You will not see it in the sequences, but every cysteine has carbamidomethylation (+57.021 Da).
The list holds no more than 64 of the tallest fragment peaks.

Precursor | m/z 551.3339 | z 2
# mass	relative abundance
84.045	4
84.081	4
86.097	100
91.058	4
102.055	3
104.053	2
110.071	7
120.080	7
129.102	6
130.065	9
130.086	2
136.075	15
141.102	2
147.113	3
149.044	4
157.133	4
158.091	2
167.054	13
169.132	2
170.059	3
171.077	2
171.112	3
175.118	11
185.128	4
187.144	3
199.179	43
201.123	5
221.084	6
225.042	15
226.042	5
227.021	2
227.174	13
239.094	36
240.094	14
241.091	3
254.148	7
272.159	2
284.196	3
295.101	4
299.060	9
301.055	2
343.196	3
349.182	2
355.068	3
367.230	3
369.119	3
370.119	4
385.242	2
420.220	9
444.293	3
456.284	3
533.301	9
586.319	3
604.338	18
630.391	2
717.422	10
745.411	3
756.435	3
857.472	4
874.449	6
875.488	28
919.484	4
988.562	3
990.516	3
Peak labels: y1 175.118, y3 349.182, y4 420.220, y5 533.301, y6 604.338, y7 717.422, y9 875.488, y10 988.562, b2 227.174, b3 284.196, b4 385.242, y1-NH3 158.091, y9-H2O 857.472, b4-H2O 367.230, a2 199.179, internal LA-CO 157.133, internal LG 171.112, internal LA 185.128, internal LGT-H2O 254.148, internal LGT 272.159, internal GTLA 343.196, imm(L/I) 86.097
Match: LLGTLALASSR
Reliability: firm
Formula: C48H88N14O15
Precursor mass error: -1.9 ppm
Share of listed intensity explained: 55%
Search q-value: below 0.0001
Protein: Histidine kinase (NITMOv2_2557, A0A0K2GDE2)
Protein positions: 392-402

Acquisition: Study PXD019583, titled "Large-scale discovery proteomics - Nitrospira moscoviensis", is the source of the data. The sample is from Nitrospira moscoviensis. Sample conditions: run type: fraction series; strain: M-1; genome: NZ_CP011801.1; material: cells; medium: NOB mineral salts medium with nitrite; setting: membrane bioreactor, steady state; extract: soluble protein fraction, high pH reversed-phase fractionated; fraction: high pH fraction 8. Digestion: trypsin. These spectra were measured on Q Exactive.